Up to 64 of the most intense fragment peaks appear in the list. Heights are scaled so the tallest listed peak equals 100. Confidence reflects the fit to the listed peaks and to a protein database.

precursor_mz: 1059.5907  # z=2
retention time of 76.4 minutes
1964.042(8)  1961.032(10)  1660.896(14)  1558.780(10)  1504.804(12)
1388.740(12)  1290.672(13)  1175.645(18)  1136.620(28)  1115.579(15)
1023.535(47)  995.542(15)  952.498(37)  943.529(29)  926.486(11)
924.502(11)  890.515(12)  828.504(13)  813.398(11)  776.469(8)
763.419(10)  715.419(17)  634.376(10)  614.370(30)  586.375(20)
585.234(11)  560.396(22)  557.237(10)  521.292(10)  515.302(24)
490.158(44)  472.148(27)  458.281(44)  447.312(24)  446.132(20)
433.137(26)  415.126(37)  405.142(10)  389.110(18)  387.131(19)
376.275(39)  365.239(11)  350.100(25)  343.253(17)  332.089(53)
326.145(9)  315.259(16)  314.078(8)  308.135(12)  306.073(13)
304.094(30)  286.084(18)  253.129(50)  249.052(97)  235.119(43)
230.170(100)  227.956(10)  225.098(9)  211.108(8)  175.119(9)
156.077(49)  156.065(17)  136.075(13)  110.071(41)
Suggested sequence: [TMT6plex]-IDGVTLDDGLNSELAK[TMT6plex] (almost certain)
Mods: a TMT 6/10/11-plex tag on the N-terminus and a TMT 6/10/11-plex tag on K16
Chemical formula: C86[13C]8H158N20[15N]2O32
Calculated mass: 2117.1622 Da
Error: +2.2 ppm
Matched intensity: 34%
Bonds covered: 13 of 15
Species: Drosophila melanogaster
Precursor neutral mass: 2117.167 Da
Residues whose order the peaks leave open: D8-G9, S12-E13
Explained peaks: {"intact tag": 230.170, "a1": 315.259, "b1": 343.253, "y1": 376.275, "y2": 447.312, "b2": 458.281, "b3": 515.302, "y3": 560.396, "a4": 586.375, "b4": 614.370, "b5": 715.419, "y5": 776.469, "b6": 828.504, "y6": 890.515, "b7": 943.529, "b9": 1115.579, "y9": 1175.645, "y10": 1290.672, "y12": 1504.804, "b13": 1558.780, "y14": 1660.896}

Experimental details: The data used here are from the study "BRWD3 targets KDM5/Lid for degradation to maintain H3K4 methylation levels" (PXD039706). Species sampled: Drosophila melanogaster. 18-24 h embryos lysed in NP40 buffer; anti-HA magnetic bead IP; methanol/chloroform precipitation, trypsin digestion, TMT10plex labelling, pooled; MudPIT (C18/SCX) nanoLC-MS/MS with data-dependent HCD on Orbitrap. Sample details: material: embryos; time: 18-24 h after egg laying; extract: anti-HA immunoprecipitation; mixed conditions: BRWD3-HA IP and Oregon-R control IP, 3 replicates each. Digested with trypsin. MS instrument: Orbitrap Fusion | fragmentation: HCD.